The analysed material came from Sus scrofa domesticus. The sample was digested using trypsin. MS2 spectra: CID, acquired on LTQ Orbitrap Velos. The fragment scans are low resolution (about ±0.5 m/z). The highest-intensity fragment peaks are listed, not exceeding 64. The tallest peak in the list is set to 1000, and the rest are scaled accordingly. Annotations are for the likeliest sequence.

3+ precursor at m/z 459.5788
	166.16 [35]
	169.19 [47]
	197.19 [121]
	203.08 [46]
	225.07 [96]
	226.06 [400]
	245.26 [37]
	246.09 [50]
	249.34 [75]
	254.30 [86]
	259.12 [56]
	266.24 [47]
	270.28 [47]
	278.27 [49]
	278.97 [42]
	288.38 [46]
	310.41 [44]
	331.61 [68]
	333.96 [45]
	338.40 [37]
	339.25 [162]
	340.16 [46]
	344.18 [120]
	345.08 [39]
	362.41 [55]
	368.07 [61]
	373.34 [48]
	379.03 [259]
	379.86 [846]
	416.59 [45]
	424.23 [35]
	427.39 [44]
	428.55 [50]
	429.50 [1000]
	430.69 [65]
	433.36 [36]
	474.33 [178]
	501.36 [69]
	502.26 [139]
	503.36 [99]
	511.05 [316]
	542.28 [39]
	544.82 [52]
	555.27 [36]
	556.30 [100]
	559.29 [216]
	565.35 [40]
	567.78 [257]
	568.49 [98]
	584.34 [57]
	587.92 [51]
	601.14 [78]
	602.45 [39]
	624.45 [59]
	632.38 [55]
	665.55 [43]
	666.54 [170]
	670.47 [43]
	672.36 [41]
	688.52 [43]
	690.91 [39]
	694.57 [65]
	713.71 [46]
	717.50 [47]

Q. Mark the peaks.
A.
| m/z | ion |
|---|---|
| 501.36 | y4 |
| 344.18 | y5++ |
| 379.86 | y6++ |
| 429.50 | y7++ |
| 511.05 | y8++ |
| 379.03 | y9+++ |
| 226.06 | y2-H2O |
| 225.07 | b2-H2O |
| 339.25 | b3-H2O |
| 567.78 | y9++ or b9++ |

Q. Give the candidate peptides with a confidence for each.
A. ELNYVAWEKPK - high

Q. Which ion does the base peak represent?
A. The peak at m/z 429.50 is y7++: the last 7 residues (VAWEKPK), charge 2+.

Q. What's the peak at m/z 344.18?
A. At m/z 344.18 the ion is y5++, which denotes the last 5 residues (WEKPK), charge 2+.

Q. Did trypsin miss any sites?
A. None were missed.

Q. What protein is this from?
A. Bis(5'-nucleosyl)-tetraphosphatase [asymmetrical] (NUDT2, P50584), residues 79 to 89.